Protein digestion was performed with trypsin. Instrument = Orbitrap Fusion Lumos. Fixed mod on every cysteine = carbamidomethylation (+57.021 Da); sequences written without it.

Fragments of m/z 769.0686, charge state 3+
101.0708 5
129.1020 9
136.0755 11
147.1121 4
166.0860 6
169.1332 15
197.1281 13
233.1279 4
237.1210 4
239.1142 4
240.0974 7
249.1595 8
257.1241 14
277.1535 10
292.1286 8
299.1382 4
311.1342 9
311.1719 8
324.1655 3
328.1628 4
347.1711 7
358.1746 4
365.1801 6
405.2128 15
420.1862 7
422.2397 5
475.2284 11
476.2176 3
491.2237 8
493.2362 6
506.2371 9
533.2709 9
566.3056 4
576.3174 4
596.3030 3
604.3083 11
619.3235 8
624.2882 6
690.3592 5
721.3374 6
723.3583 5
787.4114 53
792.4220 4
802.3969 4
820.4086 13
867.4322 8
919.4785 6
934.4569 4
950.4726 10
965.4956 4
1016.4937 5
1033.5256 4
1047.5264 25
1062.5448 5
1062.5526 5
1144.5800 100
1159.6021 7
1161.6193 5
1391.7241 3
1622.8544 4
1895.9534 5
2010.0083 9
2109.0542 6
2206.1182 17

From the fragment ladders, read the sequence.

In neutral form, the 3+ precursor at m/z 769.0686 has a mass of 2304.184 Da.

Series: y; read from: C-terminus; start: water plus a proton (19.018):
y1 147.1121: +128.0943 = K
y? 506.2371: +359.1250 = a stretch that the mass alone does not identify
y? 619.3235: +113.0864 = L/I
y? 690.3592: +71.0357 = A
y? 787.4114: +97.0522 = P
y? 950.4726: +163.0612 = Y
y? 1047.5264: +97.0538 = P
y? 1144.5800: +97.0536 = P
y? 1622.8544: +478.2744 = a stretch that the mass alone does not identify
y? 1895.9534: +273.0990 = a mass that would fit C(+57.02) + L/I, or S + W
y? 2010.0083: +114.0549 = N
y? 2206.1182: +196.1099 = a mass that would fit P + V
From the last y ion to the intact peptide (MH+): 99.07 = V

b ladder (N-terminus first), start = proton (1.007):
b2 197.1281: +196.1208 = a mass that would fit P + V
b? 820.4086: +623.2805 = a stretch that the mass alone does not identify
b? 919.4785: +99.0699 = V
b? 1033.5256: +114.0471 = N
b? 1161.6193: +128.0937 = K

Between the cleavages of b 197.1281 and y 2206.1182, by the precursor mass: 97.05 = P
Between the cleavages of b 197.1281 and y 2010.0083, by the precursor mass: 99.06 = V
Between the cleavages of b 820.4086 and y 1622.8544, by the precursor mass: 137.06 = H

Partial sequence: VPVN<gap 273.0990>HVNKPPYPAL<gap 359.1250>K. L = Leu or Ile.

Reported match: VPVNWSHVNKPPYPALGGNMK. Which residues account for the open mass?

273.0990 = WS (calculated 273.111)
359.1250 = GGNM (calculated 359.126)
The whole peptide comes to 2304.184 Da, against 2304.184 measured.

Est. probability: 0.99
Assigned peaks:
| m/z | ion |
|---|---|
| 147.1121 | y1 |
| 506.2371 | y5 |
| 619.3235 | y6 |
| 690.3592 | y7 |
| 787.4114 | y8 |
| 950.4726 | y9 |
| 1047.5264 | y10 |
| 1144.5800 | y11 |
| 1622.8544 | y15 |
| 1895.9534 | y17 |
| 2010.0083 | y18 |
| 2109.0542 | y19 |
| 2206.1182 | y20 |
| 197.1281 | b2 |
| 820.4086 | b7 |
| 919.4785 | b8 |
| 1033.5256 | b9 |
| 1161.6193 | b10 |
| 129.1020 | y1-H2O |
| 802.3969 | b7-H2O |
| 1016.4937 | b9-NH3 |
| 169.1332 | a2 |
| 311.1719 | int(PVN) |
| 324.1655 | int(SHV) |
| 358.1746 | int(PPY) |
| 721.3374 | int(PVNWSH) |
| 136.0755 | immonium Y |